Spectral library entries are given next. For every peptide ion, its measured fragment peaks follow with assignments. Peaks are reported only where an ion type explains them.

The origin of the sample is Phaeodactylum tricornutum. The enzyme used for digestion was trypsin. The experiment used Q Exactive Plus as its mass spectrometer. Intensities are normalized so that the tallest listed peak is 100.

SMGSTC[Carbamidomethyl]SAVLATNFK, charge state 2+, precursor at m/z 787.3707
(120.081, 41) <imm(F)>|(129.102, 62) <y1-H2O>|
(130.086, 14) <y1-NH3>|(133.043, 15) <imm(C(cam))>|
(143.117, 11) <internal-AV-CO>|(145.060, 11) <internal-GS>|
(147.112, 29) <y1>|(157.132, 8) <internal-LA-CO>|
(159.076, 11) <internal-SA>|(171.111, 7) <internal-AV>|
(173.091, 3) <internal-AT>|(185.128, 6) <internal-LA>|
(185.164, 7) <internal-VL-CO>|(191.084, 100) <a2>|
(213.158, 4) <internal-VL>|(216.097, 11) <internal-TN>|
(219.079, 63) <b2>|(240.133, 4) <internal-SAV-H2O>|
(248.068, 6) <internal-C[Carbamidomethyl]S>|(258.086, 6) <b3-H2O>|
(258.144, 12) <internal-SAV>|(262.084, 8) <internal-TC[Carbamidomethyl]>|
(276.100, 47) <b3>|(284.195, 6) <internal-AVL>|
(287.135, 7) <internal-ATN>|(294.180, 27) <y2>|
(319.105, 8) <internal-C[Carbamidomethyl]SA>|(345.121, 10) <b4-H2O>|
(363.129, 4) <b4>|(391.196, 11) <y3-NH3>|
(408.223, 31) <y3>|(418.175, 9) <internal-C[Carbamidomethyl]SAV>|
(420.153, 4) <internal-TC[Carbamidomethyl]SA>|(446.169, 11) <b5-H2O>|
(492.242, 8) <y4-NH3>|(509.270, 65) <y4>|
(562.293, 8) <y5-H2O>|(563.283, 8) <y5-NH3>|
(580.307, 65) <y5>|(597.300, 7) <y11-H2O^2>|
(693.390, 73) <y6>|(792.458, 45) <y7>|
(863.498, 33) <y8>|(932.516, 7) <y9-H2O>|
(950.528, 56) <y9>|(1110.555, 39) <y10>|
(1211.605, 22) <y11>|(1355.662, 28) <y13>
Confidence: 0.99